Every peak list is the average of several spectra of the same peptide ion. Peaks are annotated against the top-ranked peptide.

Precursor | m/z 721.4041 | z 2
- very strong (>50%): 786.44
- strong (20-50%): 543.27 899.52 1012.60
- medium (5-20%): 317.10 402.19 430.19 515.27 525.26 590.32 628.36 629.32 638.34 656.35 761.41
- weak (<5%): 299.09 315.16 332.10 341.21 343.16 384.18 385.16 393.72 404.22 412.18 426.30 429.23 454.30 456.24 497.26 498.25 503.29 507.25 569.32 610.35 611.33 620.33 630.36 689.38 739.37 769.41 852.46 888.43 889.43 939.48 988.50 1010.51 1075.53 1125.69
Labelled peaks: [(299.09, "b4-H2O"), (315.16, "int. SVQ"), (317.10, "b4"), (341.21, "int. GGIL"), (343.16, "int. DGGI"), (393.72, "y7^2+"), (402.19, "a5"), (404.22, "y3"), (412.18, "b5-H2O"), (430.19, "b5"), (503.29, "y4"), (515.27, "a6"), (525.26, "b6-H2O"), (543.27, "b6"), (590.32, "y5"), (628.36, "a7"), (638.34, "b7-H2O"), (656.35, "b7"), (689.38, "y6"), (769.41, "y7-NH3"), (786.44, "y7"), (852.46, "b9"), (899.52, "y8"), (1012.60, "y9"), (1125.69, "y10")]
ID: SDGGILLPVSVQTR
Certainty: 0.99
Molecular formula: C62H108N18O21
Calculated monoisotopic mass: 1440.7936 Da
Bonds covered: 8 of 13

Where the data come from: Material from Zea mays was analysed. Fragmentation used: CID.